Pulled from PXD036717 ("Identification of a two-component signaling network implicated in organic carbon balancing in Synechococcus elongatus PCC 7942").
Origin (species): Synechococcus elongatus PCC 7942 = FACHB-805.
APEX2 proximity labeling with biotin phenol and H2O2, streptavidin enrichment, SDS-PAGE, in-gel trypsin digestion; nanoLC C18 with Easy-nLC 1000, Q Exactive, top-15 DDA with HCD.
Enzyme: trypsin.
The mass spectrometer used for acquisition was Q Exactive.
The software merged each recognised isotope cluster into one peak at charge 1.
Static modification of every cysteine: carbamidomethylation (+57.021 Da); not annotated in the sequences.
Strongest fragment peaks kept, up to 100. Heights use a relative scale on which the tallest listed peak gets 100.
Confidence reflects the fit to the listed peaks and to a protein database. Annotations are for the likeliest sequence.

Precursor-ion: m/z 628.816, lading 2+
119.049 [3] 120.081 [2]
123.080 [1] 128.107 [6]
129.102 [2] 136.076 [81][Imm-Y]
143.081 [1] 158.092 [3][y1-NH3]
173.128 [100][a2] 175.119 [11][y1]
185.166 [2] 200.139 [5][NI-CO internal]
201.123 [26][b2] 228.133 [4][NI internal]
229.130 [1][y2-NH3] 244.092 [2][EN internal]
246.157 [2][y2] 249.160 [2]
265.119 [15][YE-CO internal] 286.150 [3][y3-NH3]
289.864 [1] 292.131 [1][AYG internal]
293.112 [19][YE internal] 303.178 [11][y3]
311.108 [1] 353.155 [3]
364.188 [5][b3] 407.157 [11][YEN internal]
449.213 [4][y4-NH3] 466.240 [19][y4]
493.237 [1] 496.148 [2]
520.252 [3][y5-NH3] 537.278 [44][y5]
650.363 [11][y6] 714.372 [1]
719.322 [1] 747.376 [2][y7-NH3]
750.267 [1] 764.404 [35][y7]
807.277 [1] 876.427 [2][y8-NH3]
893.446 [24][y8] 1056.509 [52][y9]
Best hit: SIYENIAYGAR
Confidence: confident, 99%
Chemical formula: C56H85N15O18; Monoisotopic mass: 1255.6197 Da; Share of listed intensity explained: 94%; Bonds covered: 9 of 10; Measured neutral mass: 1255.617 Da; Stretches of unproven order: S1-I2